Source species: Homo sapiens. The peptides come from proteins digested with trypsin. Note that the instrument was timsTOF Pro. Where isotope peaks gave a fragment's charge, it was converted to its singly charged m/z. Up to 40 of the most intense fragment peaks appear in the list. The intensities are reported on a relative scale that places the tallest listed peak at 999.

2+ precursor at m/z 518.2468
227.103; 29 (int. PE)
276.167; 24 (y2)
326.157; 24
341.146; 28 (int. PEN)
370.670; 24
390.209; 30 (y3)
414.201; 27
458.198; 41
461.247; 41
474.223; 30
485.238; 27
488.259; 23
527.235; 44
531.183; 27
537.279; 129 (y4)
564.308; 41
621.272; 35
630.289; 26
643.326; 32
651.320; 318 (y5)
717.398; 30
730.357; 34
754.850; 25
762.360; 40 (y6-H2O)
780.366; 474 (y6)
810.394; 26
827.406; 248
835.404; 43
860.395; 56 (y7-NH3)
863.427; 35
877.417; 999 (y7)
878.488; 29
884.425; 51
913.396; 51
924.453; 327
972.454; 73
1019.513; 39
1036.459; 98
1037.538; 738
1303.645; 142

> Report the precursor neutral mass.
From (m/z − 1.00728) × 2 we get 1034.479 Da.

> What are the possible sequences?
* SAPENFNTR | secure, 99%

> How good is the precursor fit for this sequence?
By calculation the m/z is 518.2463, which means an error of +0.9 ppm.

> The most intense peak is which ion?
m/z 877.417 is assigned as y7, that is, the last 7 residues (PENFNTR), charge 1+.

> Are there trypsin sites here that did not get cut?
Missed cleavages: none.